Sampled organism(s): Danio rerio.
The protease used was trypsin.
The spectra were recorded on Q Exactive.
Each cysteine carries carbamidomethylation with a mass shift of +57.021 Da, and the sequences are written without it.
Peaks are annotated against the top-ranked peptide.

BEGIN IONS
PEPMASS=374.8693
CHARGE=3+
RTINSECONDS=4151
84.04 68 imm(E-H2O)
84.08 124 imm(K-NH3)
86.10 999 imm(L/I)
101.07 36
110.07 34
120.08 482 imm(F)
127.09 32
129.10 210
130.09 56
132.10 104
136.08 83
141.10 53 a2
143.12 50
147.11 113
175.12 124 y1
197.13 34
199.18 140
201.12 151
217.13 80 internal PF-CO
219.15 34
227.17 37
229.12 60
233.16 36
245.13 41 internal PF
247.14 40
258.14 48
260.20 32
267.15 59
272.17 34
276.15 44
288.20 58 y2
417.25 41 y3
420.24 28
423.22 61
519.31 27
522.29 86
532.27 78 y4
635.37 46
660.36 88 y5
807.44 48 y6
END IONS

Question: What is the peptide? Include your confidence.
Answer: APFFKDELR
Confidence: confident, 99%

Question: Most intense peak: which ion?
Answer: m/z 86.10 corresponds to imm(L/I), i.e. the immonium ion of leucine or isoleucine.